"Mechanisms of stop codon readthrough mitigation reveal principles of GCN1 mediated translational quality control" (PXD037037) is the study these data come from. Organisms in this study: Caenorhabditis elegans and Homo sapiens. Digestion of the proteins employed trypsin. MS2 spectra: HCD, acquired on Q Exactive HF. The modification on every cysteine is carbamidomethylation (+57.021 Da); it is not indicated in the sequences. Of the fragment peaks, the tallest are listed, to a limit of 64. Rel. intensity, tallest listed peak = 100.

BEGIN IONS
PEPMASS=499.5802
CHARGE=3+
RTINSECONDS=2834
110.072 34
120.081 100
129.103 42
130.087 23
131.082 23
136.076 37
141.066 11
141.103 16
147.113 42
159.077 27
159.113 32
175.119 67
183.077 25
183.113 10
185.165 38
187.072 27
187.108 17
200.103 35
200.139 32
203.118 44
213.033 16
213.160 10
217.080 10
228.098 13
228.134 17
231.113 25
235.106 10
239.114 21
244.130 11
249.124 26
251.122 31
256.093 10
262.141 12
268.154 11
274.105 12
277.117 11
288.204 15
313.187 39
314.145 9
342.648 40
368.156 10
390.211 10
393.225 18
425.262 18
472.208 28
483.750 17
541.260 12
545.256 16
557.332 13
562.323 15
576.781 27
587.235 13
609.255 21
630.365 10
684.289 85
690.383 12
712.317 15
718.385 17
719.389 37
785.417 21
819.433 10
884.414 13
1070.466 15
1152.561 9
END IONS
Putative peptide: ASSVADFEQHHIR - very high
Mass error: +1.3 ppm
Explained intensity: 27%
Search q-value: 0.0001
Neutral mass: 1495.719 Da
Residues whose order the peaks leave open: A1-S2, S3-V4
Identified fragments: 175.12 -> y1, 288.20 -> y2, 425.26 -> y3, 562.32 -> y4, 690.38 -> y5, 819.43 -> y6, 483.75 -> y7++, 541.26 -> y8++, 1152.56 -> y9, 576.78 -> y9++, 159.08 -> b2, 141.07 -> b2-H2O, 228.10 -> b3-H2O, 131.08 -> a2, 110.07 -> immonium H, 120.08 -> immonium F
Likely co-fragmented peptide: AQNLGESLPDCHR, 3+, precursor 499.57. Ions: 200.10 -> b2, 314.15 -> b3, 472.21 -> y3, 587.24 -> y4, 684.29 -> y5, 1070.47 -> y9